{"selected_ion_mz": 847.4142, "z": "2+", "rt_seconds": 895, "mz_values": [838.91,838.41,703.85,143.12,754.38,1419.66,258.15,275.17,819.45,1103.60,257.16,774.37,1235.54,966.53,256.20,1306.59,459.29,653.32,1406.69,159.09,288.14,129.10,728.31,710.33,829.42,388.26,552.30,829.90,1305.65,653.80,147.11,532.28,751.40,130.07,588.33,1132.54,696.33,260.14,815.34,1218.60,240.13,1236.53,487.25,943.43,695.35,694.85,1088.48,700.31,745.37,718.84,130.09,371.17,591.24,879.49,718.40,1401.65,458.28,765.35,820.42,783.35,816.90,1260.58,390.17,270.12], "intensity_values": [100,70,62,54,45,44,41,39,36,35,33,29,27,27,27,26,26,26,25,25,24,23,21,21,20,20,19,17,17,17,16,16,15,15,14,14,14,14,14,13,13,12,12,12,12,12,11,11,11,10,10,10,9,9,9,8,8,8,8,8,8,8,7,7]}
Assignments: 147.11 y1, 275.17 y2, 388.26 y3, 459.29 y4, 588.33 y5, 751.40 y6, 879.49 y7, 966.53 y8, 1103.60 y9, 552.30 y9++, 1218.60 y10, 1305.65 y11, 653.32 y11++, 1406.69 y12, 703.85 y12++, 754.38 y13++, 288.14 b2, 591.24 b5, 728.31 b6, 815.34 b7, 943.43 b8, 1235.54 b10, 1306.59 b11, 653.80 b11++, 1419.66 b12, 710.33 b12++, 774.37 b13++, 129.10 y1-H2O, 130.09 y1-NH3, 257.16 y2-H2O, 258.15 y2-NH3, 694.85 y12-H2O++, 695.35 y12-NH3++, 745.37 y13-H2O++, 270.12 b2-H2O, 371.17 b3-H2O, 1088.48 b9-H2O, 1401.65 b12-H2O, 765.35 b13-H2O++, 260.14 a2, 700.31 a6, 838.41 parent-H2O++, 838.91 parent-NH3++, 159.09 immonium W
Match: WTTSDHSKYEALQK (confidence 99%)
Formula: C75H112N20O25
Precursor mass error: +1.8 ppm
Cleavages seen: 13 of 13
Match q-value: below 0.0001
Precursor neutral mass: 1692.814 Da
Order not shown by the fragments: none

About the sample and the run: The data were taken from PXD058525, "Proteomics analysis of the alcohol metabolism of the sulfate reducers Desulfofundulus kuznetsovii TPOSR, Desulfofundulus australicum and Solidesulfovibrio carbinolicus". Recorded for this sample: material: cells; genotype: wild type; treatment: electron donor: methanol; dose: 20 mM; medium: sulfate basal medium with cobalt and vitamin B12; time: mid-exponential phase. Enzyme: trypsin. The peptide ions were fragmented by HCD; the mass spectrometer was Orbitrap Exploris 480.